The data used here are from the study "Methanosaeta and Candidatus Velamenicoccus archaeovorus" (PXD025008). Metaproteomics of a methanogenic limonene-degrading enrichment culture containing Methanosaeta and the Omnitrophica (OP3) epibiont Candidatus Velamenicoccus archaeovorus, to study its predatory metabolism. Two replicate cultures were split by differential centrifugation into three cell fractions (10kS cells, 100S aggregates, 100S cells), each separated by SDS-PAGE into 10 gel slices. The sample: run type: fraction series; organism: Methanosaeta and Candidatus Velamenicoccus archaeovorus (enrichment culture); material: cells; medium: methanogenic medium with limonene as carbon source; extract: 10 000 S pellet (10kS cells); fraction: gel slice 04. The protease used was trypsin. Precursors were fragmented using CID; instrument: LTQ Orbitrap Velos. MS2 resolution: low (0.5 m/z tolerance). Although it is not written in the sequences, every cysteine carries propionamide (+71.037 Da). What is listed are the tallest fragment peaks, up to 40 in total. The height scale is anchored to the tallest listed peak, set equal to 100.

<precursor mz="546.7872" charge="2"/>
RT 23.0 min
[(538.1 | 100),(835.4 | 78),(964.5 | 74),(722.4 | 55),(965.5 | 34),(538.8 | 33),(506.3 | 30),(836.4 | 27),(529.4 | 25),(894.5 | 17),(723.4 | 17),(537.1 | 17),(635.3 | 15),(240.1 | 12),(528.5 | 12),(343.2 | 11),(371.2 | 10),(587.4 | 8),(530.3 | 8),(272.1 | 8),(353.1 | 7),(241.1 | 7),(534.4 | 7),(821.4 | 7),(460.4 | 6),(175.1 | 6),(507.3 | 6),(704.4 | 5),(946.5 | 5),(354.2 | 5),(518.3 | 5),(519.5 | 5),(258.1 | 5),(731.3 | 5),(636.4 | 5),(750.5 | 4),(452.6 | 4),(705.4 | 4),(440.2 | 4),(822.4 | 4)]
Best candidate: KELSEYAPR, 0.99
Mods: none; Elemental formula: C48H77N13O16; Calculated mass: 1091.5611 Da; Error: -1.2 ppm; Matched intensity: 76%; Bond coverage: 8 of 8; Residues whose order the peaks leave open: none
Annotation:
* 175.1 = y1
* 240.1 = b2-18
* 258.1 = b2
* 272.1 = y2
* 343.2 = y3
* 371.2 = b3
* 440.2 = b4-18
* 506.3 = y4
* 507.3 = y4 13C
* 538.1 = precursor-18^2
* 587.4 = b5
* 635.3 = y5
* 636.4 = y5 13C
* 704.4 = y6-18
* 722.4 = y6
* 723.4 = y6 13C
* 750.5 = b6
* 821.4 = b7
* 822.4 = b7 13C
* 835.4 = y7
* 836.4 = y7 13C
* 946.5 = y8-18
* 964.5 = y8
* 965.5 = y8 13C